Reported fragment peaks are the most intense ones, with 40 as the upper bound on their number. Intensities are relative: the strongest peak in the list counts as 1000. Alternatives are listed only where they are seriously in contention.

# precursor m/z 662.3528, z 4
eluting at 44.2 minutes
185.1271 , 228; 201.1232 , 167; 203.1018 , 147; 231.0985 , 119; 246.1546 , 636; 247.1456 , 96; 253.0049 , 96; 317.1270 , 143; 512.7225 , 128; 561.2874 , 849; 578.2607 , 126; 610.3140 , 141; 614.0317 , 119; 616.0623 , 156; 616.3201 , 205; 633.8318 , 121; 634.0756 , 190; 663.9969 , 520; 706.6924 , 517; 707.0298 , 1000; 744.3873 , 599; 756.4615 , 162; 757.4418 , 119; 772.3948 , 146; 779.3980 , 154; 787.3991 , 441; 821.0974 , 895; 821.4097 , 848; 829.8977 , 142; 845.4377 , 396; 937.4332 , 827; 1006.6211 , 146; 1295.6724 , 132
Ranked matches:
- LATELKSLNPRWDGERLYQEAR via the M+1 peak (90%)
Calculated mass: 2644.3721 Da
Bonds covered: 8 of 21
From protein: Myeloperoxidase (MPO, P05164)
Position in protein: 426-447
Species: Homo sapiens
Observed mass: 2645.382 Da (M+1 peak)
Fragment ions:
| m/z | ion |
|---|---|
| 707.03 | y17+++ iso1 |
| 561.29 | y9++ |
| 246.15 | y2 |
| 744.39 | y18+++ |
| 664.00 | y16+++ |
| 706.69 | y17+++ |
| 787.40 | y19+++ |
| 185.13 | b2 |
| 201.12 | internal-SL |
| 616.06 | y20++++ |
| 779.40 | y6 |
| 829.90 | y13-NH3++ |

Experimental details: The sample was obtained from Homo sapiens. The digesting enzyme was trypsin. Dissociation method: HCD.